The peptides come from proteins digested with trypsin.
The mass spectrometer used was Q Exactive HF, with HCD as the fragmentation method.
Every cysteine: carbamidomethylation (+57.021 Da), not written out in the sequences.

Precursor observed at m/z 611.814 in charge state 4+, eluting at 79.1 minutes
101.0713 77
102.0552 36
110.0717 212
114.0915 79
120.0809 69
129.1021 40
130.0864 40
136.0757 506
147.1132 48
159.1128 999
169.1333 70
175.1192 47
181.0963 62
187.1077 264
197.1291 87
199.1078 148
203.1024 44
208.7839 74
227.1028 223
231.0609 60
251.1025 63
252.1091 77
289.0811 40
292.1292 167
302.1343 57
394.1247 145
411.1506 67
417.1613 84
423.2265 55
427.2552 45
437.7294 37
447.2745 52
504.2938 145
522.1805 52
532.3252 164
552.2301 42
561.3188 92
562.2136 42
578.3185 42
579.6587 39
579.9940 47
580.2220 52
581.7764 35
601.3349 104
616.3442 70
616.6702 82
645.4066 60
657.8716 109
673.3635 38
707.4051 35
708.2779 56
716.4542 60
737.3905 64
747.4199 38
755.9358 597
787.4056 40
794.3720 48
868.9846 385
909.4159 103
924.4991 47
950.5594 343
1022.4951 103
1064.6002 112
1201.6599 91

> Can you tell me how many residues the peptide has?
The peptide has 21 residues.

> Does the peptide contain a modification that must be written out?
No, none to report.

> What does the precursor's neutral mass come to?
Multiplying (m/z − 1.00728) by 4 gives a neutral mass of 2443.227 Da.

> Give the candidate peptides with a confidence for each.
SVDDYQPEPVIHNPHALPLFR
Assignment confidence: very high
Other candidates: none close

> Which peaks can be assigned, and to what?
Q immonium 101.0713 | E immonium 102.0552 | H immonium 110.0717 | F immonium 120.0809 | Y immonium 136.0757 | a(2) 159.1128 | PV-CO internal 169.1333 | y(1) 175.1192 | b(2) 187.1077 | PV internal 197.1291 | PE-CO internal 199.1078 | PE internal 227.1028 | DD internal 231.0609 | HN internal 252.1091 | YQ internal 292.1292 | b(3) 302.1343 | DDY internal 394.1247 | b(4) 417.1613 | PEPV internal 423.2265 | y(7)^2+ 427.2552 | PVIH internal 447.2745 | y(13)^3+ 504.2938 | DDYQ internal 522.1805 | y(4) 532.3252 | a(5) 552.2301 | PVIHN internal 561.3188 | b(5)-H2O 562.2136 | y(15)^3+ 579.6587 | y(15)^3+ iso1 579.9940 | b(5) 580.2220 | y(10)^2+ 601.3349 | y(5) 645.4066 | y(11)^2+ 657.8716 | PEPVIH internal 673.3635 | y(12)^2+ 707.4051 | b(6) 708.2779 | y(13)-NH3^2+ 747.4199 | y(13)^2+ 755.9358 | y(15)^2+ 868.9846 | y(16)-NH3^2+ 924.4991 | y(8) 950.5594 | y(9) 1064.6002 | y(10) 1201.6599

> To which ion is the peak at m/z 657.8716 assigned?
The annotation at m/z 657.8716 is y(11)^2+, which stands for the last 11 residues (IHNPHALPLFR), charge 2+.

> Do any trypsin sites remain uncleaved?
Missed cleavages: none.

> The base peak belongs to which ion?
The peak at m/z 159.1128 is assigned to a(2), which represents the first 2 residues (SV), charge 1+, minus CO.